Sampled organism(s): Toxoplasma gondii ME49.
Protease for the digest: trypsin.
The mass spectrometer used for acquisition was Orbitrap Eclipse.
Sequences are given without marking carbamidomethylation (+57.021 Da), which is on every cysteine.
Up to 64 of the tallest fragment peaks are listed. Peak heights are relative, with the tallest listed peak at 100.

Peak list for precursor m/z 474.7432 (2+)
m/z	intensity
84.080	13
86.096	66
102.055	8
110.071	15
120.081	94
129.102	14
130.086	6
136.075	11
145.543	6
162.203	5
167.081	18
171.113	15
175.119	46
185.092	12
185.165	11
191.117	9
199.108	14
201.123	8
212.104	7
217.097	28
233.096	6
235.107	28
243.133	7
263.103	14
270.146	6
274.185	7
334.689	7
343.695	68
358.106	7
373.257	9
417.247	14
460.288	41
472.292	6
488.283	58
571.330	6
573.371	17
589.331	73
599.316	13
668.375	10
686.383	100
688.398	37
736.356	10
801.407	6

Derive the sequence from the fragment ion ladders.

In neutral form, the 2+ precursor at m/z 474.7432 has a mass of 947.472 Da.

For the y series, read from the C-terminus and start from water plus a proton (19.018):
y1 175.119: +156.101 = R
y3 417.247: +242.128 = a gap, perhaps E + L/I, or K + N
y4 488.283: +71.036 = A
y5 589.331: +101.048 = T
y6 686.383: +97.052 = P
y7 801.407: +115.024 = D
Remaining mass between the last y ion and MH+: 147.07 = F

Putting the steps together: FDPTA[gap 242.128]R. This is not a full sequence.

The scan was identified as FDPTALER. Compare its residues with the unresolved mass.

- LE: calculated 242.127, observed 242.128
Calculated mass 947.471 Da; observed 947.472 Da.

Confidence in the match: almost certain, 99%
Peak assignments: y6 = 686.383, immonium F = 120.081, y5 = 589.331, y6 2+ = 343.695, immonium L/I = 86.096, y4 = 488.283, y1 = 175.119, a2 = 235.107, int. PT-CO = 171.113, y3 = 417.247, int. PT = 199.108, b2 = 263.103, y6-H2O = 668.375, immonium E = 102.055, int. LE = 243.133, y6-H2O 2+ = 334.689, y7 = 801.407, int. PTA = 270.146